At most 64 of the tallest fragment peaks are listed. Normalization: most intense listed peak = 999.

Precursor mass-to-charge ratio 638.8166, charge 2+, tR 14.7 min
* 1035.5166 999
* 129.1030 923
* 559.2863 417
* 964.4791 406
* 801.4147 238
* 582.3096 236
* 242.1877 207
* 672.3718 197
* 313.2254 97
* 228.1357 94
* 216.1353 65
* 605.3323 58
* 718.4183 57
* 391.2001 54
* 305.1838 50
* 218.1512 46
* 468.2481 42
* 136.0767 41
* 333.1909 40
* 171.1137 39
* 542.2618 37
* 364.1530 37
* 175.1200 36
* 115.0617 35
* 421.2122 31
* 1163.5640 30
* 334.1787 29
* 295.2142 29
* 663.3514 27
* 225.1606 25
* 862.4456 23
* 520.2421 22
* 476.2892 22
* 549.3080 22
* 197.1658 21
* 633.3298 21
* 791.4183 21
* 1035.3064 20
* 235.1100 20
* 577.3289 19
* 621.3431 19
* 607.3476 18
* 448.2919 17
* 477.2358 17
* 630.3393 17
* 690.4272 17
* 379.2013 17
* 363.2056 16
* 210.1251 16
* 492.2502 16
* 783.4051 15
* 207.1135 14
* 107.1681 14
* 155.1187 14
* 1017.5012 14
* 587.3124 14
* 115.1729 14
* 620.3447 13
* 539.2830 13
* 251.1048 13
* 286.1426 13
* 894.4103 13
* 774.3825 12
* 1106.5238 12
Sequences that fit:
1. IGDEAQGTAWTK (confidence 90%)
Modifications: none | Monoisotopic mass: 1275.6095 Da | Precursor mass error: +7.1 ppm | Explained intensity: 21% | Bonds covered: 6 of 11 | Protein match: Uncharacterized protein (DEACI_0523, A0A8S0WWI2) | Species: Acididesulfobacillus acetoxydans | Stretches of unproven order: G7-K12
Explained peaks: 663.35 [y6], 791.42 [y7], 862.45 [y8], 1106.52 [y10], 1163.56 [y11], 171.11 [b2], 286.14 [b3], 129.10 [y1-H2O], 774.38 [y7-NH3]

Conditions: Species: Acididesulfobacillus acetoxydans. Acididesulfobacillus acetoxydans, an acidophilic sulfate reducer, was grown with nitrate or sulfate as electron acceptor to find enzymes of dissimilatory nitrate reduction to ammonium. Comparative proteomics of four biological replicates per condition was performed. Conditions of this sample: strain: DSM 29876; material: cells; medium: anoxic basal medium with glycerol and yeast extract; time: mid-exponential phase; treatment: nitrate as electron acceptor (20 mM nitrate). Proteins were cut into peptides with trypsin. Acquired on Orbitrap Exploris 480 with HCD.